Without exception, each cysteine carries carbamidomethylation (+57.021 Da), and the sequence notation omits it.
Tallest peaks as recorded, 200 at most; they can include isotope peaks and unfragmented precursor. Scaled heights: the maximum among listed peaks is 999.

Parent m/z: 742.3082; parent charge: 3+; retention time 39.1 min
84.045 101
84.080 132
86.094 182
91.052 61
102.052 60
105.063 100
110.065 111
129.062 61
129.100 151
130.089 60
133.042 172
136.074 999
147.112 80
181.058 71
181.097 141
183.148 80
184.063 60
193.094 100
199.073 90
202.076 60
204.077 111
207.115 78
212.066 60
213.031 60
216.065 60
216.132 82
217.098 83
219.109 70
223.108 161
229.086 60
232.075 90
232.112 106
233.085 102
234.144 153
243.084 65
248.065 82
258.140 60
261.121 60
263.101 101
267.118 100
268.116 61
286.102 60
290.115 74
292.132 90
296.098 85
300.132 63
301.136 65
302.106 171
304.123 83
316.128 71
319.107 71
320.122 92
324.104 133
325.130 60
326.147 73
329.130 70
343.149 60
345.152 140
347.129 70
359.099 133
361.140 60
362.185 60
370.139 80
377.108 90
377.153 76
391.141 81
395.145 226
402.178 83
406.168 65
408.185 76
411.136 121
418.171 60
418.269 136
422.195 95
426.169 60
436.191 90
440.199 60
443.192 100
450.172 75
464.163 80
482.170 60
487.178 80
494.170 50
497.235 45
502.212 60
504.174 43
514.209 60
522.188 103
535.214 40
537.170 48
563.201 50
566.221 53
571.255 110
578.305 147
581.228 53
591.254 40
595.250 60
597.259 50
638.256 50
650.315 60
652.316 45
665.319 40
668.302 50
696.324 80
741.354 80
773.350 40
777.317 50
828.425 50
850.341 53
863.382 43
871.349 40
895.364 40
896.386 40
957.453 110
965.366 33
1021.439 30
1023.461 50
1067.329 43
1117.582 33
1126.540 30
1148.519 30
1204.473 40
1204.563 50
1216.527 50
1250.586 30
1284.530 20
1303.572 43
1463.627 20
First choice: GAYSGYYCVSCESYCAISK
Conf.: 0.90
Modified residues: only the fixed ones
Molecular formula: C95H137N23O33S3
Calculated mass: 2223.8911 Da
Explained intensity: 28%
Bonds covered: 9 of 18
From protein: Methionine--tRNA ligase (metG, P56127)
Protein positions: 119-137
Observed mass: 2223.903 Da
Annotated peaks: {"84.045": "imm. E-H2O", "84.080": "imm. K-NH3", "86.094": "imm. L/I", "130.089": "y(1)-NH3", "136.074": "imm. Y", "147.112": "y(1)", "216.132": "y(2)-H2O", "234.144": "y(2)", "292.132": "b(3)", "362.185": "y(6)-H2O++", "395.145": "int(YCA)", "411.136": "int(SYC)", "418.171": "b(5)-H2O", "418.269": "y(4)", "436.191": "b(5)", "578.305": "y(5)", "581.228": "b(6)-H2O", "895.364": "y(14)++", "957.453": "y(8)", "1303.572": "y(11)", "1463.627": "y(12)"}

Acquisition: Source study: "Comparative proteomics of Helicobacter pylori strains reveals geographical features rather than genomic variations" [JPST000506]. Cleavage enzyme: trypsin.